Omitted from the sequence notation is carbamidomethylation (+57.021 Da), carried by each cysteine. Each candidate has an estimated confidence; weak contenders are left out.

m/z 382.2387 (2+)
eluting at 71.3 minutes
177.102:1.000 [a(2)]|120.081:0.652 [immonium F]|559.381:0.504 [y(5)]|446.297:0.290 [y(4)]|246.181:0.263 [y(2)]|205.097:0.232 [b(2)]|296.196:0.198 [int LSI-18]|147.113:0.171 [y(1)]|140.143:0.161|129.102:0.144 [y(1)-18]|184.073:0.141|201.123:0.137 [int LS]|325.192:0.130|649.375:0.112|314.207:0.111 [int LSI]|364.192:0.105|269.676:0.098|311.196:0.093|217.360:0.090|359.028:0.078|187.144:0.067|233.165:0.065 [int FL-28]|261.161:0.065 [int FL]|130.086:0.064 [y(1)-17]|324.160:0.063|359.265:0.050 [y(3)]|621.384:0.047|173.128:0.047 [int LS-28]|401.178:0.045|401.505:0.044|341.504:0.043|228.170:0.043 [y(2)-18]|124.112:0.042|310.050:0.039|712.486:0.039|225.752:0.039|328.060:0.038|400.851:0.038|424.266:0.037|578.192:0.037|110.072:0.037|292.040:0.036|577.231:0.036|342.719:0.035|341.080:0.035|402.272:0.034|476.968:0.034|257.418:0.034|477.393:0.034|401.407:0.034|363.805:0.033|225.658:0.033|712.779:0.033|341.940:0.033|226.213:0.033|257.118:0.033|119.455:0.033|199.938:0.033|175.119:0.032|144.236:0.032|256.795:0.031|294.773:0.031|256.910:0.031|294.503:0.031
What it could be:
#1 GFLSIVK, 99%
Modified residues: none | Calculated mass: 762.4640 Da | Bond coverage: 5 of 6 | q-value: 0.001 | From protein: Mitochondrial carrier protein (A0A0F7SNF4) | Protein positions: 158-164 | Observed mass: 762.463 Da | Order not shown by the fragments: G1-F2

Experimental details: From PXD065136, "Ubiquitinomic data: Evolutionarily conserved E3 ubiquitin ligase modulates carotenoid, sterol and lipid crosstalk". organism=Phaffia rhodozyma. Recorded for this sample: strain: CBS 6938; material: cells; time: 12 h culture; extract: K-ε-GG ubiquitin remnant peptide enrichment. The peptides result from digestion with trypsin. Fragmentation by HCD; spectra measured on Q Exactive HF-X.